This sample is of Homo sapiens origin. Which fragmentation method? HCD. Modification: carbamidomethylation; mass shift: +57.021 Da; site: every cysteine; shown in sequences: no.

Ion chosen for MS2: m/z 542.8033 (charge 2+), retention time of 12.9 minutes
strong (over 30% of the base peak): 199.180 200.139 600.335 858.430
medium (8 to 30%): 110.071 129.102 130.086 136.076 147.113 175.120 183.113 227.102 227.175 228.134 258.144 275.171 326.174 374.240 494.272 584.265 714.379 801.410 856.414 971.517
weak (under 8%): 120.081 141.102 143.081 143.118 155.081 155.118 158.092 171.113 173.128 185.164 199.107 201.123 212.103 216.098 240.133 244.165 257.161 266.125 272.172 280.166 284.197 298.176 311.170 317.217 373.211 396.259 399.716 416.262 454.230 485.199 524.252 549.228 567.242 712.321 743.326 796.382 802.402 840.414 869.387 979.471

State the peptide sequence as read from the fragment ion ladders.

For precursor m/z 542.8033 and charge 2+: neutral mass 1083.592 Da.

The y ladder begins at 19.018 (water plus a proton) and is read from the C-terminus:
y1 147.113: +128.095 = K
y2 275.171: +128.058 = Q
y3 374.240: +99.069 = V
y5 600.335: +226.095 = perhaps E + P (order unknown)
y6 714.379: +114.044 = N
y7 801.410: +87.031 = S
y8 858.430: +57.020 = G
y9 971.517: +113.087 = L/I
Intact peptide (MH+) less the final y ion: 113.08 = L/I

Series: b; read from: N-terminus; start: a proton (1.007):
b2 227.175: +226.168 = a mass that would fit L/I + L/I
b3 284.197: +57.022 = G

These steps get as far as LLGSN<gap 226.095>VQK, leaving the gaps open. Read L as L or I.

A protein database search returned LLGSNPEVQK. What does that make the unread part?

PE accounts for the 226.095 gap (calc. 226.095).
Calculated mass 1083.592 Da; observed 1083.592 Da.

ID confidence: 0.99
Interpreted peaks:
m/z 147.113: y1
m/z 275.171: y2
m/z 374.240: y3
m/z 600.335: y5
m/z 714.379: y6
m/z 801.410: y7
m/z 858.430: y8
m/z 971.517: y9
m/z 227.175: b2
m/z 284.197: b3
m/z 129.102: y1-H2O
m/z 130.086: y1-NH3
m/z 257.161: y2-H2O
m/z 258.144: y2-NH3
m/z 840.414: y8-H2O
m/z 199.180: a2
m/z 143.118: int. LG-CO
m/z 171.113: int. LG
m/z 199.107: int. PE-CO
m/z 200.139: int. VQ-CO
m/z 212.103: int. NP
m/z 227.102: int. PE
m/z 228.134: int. VQ
m/z 326.174: int. PEV
m/z 454.230: int. PEVQ